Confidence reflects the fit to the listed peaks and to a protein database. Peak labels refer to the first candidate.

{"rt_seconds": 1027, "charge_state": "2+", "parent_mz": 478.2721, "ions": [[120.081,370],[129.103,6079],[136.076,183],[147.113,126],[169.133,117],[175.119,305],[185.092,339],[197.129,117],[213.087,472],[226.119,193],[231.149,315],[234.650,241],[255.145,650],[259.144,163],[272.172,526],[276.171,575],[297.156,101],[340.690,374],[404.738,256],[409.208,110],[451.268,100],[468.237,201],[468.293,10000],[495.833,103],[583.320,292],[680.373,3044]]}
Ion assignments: [(175.119, "y1"), (272.172, "y2"), (468.293, "y4"), (234.650, "y4^2"), (583.320, "y5"), (680.373, "y6"), (340.690, "y6^2"), (404.738, "y7^2"), (276.171, "b2"), (255.145, "y2-NH3"), (451.268, "y4-NH3"), (259.144, "b2-NH3"), (169.133, "internal PV-CO"), (185.092, "internal PD-CO"), (197.129, "internal PV"), (213.087, "internal PD"), (409.208, "internal PDPV"), (120.081, "immonium F")]
Top hit: FKPDPVPR
Posterior probability: 99%
Modified residues: none
Explained intensity: 71%
Order not shown by the fragments: P5-V6

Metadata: The sample derives from Moorella thermoacetica ATCC 39073. The sample: strain: ATCC 39073. enzyme=trypsin. Which instrument and fragmentation? Orbitrap Fusion Lumos and HCD.